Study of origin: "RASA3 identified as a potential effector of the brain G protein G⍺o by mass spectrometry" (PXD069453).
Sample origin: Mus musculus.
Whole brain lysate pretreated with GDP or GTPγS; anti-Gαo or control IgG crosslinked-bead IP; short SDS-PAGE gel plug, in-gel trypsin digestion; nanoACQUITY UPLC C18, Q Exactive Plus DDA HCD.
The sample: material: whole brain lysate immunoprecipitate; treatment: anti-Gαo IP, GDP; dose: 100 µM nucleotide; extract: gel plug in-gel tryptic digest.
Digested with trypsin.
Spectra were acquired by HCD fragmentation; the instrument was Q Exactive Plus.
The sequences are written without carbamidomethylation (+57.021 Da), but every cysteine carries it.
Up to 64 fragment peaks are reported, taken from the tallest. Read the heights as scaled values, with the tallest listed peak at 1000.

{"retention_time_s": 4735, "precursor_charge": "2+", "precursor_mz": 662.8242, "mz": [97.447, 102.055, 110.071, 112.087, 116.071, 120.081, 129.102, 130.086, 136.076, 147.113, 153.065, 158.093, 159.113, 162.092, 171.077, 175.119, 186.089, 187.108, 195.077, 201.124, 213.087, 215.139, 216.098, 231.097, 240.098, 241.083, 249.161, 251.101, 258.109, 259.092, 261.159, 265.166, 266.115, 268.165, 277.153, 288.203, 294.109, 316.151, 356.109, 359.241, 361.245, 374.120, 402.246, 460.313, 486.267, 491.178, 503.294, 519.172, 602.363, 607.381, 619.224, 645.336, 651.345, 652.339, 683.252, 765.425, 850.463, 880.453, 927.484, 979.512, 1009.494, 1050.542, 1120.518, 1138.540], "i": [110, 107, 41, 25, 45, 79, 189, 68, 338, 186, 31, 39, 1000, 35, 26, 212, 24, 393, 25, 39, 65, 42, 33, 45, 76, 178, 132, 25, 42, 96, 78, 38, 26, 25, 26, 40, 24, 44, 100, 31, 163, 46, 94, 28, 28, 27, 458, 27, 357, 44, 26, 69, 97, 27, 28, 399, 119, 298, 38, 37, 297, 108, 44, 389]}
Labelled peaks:
ion	m/z
imm E	102.06
imm R-17	112.09
imm Y	136.08
y1-17	158.09
a2	159.11
y1	175.12
b2	187.11
internal VT	201.12
internal TN	216.10
internal EE-28	231.10
internal EE-18	241.08
internal EE	259.09
y2	288.20
b3	316.15
internal EED-18	356.11
internal EED	374.12
y3	402.25
y4-17	486.27
y4	503.29
y5	602.36
y6	765.43
y7	880.45
y8	1009.49
y9	1138.54
Possible identities:
  SVEEDYVTNIR, probability 0.99
Modifications: none
Molecular formula: C56H89N15O22
Calculated mass: 1323.6307 Da
Mass error: +2.4 ppm
Matched intensity: 68%
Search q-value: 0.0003
From protein: DnaJ homolog subfamily B member 14 (Dnajb14, Q149L6)
Position in protein: 319-329
Observed mass: 1323.634 Da
Order not shown by the fragments: S1-V2